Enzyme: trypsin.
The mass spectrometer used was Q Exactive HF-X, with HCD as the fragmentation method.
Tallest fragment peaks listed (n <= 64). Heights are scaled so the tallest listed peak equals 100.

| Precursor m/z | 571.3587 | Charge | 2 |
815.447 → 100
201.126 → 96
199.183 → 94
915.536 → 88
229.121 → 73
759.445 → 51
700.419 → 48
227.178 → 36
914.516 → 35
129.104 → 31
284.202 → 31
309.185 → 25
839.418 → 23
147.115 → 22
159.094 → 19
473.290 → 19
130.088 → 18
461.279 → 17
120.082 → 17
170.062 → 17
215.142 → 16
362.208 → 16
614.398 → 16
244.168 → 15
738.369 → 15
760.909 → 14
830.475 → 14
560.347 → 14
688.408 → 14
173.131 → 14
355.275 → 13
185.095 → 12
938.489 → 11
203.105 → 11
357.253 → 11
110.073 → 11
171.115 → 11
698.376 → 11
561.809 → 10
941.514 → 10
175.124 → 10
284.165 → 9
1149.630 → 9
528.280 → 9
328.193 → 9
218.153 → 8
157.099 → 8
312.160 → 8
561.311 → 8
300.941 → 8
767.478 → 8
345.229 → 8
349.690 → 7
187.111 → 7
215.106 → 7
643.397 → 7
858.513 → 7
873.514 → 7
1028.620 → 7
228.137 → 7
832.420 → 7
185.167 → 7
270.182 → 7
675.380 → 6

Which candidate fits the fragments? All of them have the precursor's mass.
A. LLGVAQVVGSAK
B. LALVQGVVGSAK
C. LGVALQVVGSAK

Choice A, LLGVAQVVGSAK.

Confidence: confident, 99%
Fragment matches:
129.10	y1-H2O
130.09	y1-NH3
147.12	y1
199.18	a2
201.13	y2-NH3
218.15	y2
227.18	b2
228.14	internal GVA
270.18	internal LGV
284.20	b3
362.21	y4
461.28	y5
560.35	y6
688.41	y7
759.45	y8
858.51	y9
915.54	y10
1028.62	y11
Probable co-eluting peptide: DLVDGAVQGLR (2+), giving b2 229.12, b3 328.19, y3 345.23, y4 473.29, y6 643.40, y7 700.42, y8 815.45, y9 914.52